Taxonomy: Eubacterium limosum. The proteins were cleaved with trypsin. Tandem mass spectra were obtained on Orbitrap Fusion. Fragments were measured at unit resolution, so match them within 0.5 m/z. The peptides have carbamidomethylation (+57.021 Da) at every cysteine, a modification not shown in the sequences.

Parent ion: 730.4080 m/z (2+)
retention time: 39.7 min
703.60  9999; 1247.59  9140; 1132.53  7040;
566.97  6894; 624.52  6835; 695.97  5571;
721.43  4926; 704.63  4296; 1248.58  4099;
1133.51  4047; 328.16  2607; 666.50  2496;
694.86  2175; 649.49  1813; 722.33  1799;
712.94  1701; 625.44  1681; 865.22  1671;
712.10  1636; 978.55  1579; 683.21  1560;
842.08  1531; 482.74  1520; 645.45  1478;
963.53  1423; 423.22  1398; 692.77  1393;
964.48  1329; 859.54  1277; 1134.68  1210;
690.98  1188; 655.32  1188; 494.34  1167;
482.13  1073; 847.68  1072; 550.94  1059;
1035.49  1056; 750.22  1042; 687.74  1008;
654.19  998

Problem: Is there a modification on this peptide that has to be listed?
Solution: No reportable modification.

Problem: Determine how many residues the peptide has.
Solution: Peptide length = 13 residues.

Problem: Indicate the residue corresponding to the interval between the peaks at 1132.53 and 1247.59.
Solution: The match is aspartate (D): gap 115.06, residue mass 115.03.

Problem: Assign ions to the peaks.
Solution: 328.16 [b3]; 423.22 [y3]; 482.74 [y8²⁺]; 494.34 [y4]; 566.97 [y10²⁺]; 624.52 [y11²⁺]; 721.43 [precursor-H2O²⁺]; 1035.49 [y9]; 1132.53 [y10]; 1133.51 [y10 isotope]; 1247.59 [y11]; 1248.58 [y11 isotope]

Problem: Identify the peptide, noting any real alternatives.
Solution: IVDPAEDILAYLK
Est. probability: 0.99